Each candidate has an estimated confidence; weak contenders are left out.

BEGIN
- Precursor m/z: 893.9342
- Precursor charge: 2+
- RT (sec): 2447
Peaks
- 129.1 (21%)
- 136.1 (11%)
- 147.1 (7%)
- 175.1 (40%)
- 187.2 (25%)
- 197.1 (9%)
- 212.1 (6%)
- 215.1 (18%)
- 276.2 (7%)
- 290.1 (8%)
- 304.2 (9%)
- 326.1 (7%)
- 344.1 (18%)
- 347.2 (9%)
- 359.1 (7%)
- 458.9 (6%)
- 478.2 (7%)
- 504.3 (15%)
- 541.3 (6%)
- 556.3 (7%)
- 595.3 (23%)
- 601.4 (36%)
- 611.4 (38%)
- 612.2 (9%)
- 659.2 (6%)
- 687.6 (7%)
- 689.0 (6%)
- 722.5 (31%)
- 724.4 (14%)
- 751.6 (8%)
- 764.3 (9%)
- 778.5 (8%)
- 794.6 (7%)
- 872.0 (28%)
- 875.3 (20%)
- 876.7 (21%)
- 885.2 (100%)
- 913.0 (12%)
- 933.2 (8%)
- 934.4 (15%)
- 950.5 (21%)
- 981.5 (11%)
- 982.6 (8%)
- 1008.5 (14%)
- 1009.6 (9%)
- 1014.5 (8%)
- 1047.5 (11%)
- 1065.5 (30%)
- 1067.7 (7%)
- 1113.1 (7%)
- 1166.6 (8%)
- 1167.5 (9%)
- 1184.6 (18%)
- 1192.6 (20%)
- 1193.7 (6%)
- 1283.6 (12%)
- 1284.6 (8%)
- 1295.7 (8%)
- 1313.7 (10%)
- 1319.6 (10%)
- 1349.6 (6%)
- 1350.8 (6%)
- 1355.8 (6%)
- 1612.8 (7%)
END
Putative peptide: YSSLDRDLIEYQER
Conf.: 0.99
Other candidates: none
Mods: none; Chemical formula: C77H119N21O28; Monoisotopic mass: 1785.8533 Da; Protein match: DENN domain-containing protein 2A (Dennd2a, Q8C4S8); Position in protein: 542-555; Protein's organism: Mus musculus; Residues whose order the peaks leave open: Y1-D5, D7-I9
Fragment annotation: 175.1 is y1 | 304.2 is y2 | 595.3 is y4 | 724.4 is y5 | 1065.5 is y8 | 611.4 is y9++ | 722.5 is b6 | 1192.6 is b10 | 1355.8 is b11 | 1612.8 is b13 | 1047.5 is y8-H2O | 1319.6 is y10-NH3 | 950.5 is y7 or b8 | 885.2 is parent-H2O++ | 1193.7 is b10 13C

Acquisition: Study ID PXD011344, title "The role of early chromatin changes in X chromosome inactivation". Taxon: Mus musculus. Proteins were proteolysed with trypsin. Instrument: Orbitrap Fusion, HCD. MS2 resolution: low (0.5 m/z tolerance).